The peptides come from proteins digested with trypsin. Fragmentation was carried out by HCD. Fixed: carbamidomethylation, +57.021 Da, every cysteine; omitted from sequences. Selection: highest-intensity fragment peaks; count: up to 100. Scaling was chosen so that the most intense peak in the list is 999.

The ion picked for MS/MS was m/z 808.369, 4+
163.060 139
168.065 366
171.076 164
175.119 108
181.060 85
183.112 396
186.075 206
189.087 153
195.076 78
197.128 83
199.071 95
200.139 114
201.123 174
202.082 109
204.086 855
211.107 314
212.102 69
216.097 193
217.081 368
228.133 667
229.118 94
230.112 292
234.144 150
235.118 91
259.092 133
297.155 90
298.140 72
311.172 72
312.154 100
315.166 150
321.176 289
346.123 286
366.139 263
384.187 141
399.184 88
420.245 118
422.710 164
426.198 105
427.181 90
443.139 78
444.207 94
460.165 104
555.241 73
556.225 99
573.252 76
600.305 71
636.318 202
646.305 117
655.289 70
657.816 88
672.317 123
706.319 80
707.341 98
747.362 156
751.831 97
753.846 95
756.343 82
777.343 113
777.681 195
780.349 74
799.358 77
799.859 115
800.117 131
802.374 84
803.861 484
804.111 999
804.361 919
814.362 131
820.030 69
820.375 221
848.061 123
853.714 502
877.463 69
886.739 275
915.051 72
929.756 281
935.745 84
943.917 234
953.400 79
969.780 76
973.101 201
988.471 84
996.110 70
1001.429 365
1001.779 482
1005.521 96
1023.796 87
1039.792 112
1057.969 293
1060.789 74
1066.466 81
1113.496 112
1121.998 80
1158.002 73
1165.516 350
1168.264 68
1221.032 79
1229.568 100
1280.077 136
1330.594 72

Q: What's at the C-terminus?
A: That is lysine (K).

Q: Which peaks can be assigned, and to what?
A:
y2 +SK	234.14
y3 +S	321.18
y4 +V	420.25
y6 +SE	636.32
y8 +QL	877.46
y9 +Q	1005.52
y11++ +GH	600.31
y12++ +D	657.82
y15++ +TSH	820.38
y17++ +SC	943.92
y18++ +D	1001.43
y19++ +L	1057.97
y20++ +Q	1122.00
y21++ +S	1165.52
y21+++	777.34
y22+++ +Q	820.03
y23++ +T	1280.08
y23+++	853.71
y24+++ +V	886.74
y25+++ +E	929.76
y27+++ +SE	1001.78
y28+++ +N	1039.79
b2 +LN	228.13
b3 +S	315.17
b4 +E	444.21
b5 +E	573.25
b6 +V	672.32
y20-NH3++	1113.50
y22-NH3++	1221.03
b2-NH3	211.11
b3-H2O	297.16
b3-NH3	298.14
b4-H2O	426.20
b4-NH3	427.18
b5-H2O	555.24
b5-NH3	556.23
b6-NH3	655.29
b7-NH3	756.34
a2	200.14
p-H2O++++	803.86
p-NH3++++	804.11
TS-H2O internal	171.08
VT-H2O internal	183.11
TS internal	189.09
SE-H2O internal	199.07
VT internal	201.12
NS internal	202.08
TQ-H2O internal	212.10
QS internal	216.10
SE internal	217.08
EV internal	229.12
TQ internal	230.11
EE internal	259.09
SEE internal	346.12
NSEE internal	460.17
y21+++ M+1	777.68
p-NH3++++ M+1	804.36

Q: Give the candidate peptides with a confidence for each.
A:
1. LNSEEVTQSQLDSCTSHDGHQQLSEVSSK: confident, 99%

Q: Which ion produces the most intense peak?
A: Identity of m/z 804.111: p-NH3++++ - the whole peptide after loss of ammonia.

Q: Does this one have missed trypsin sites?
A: The peptide contains none.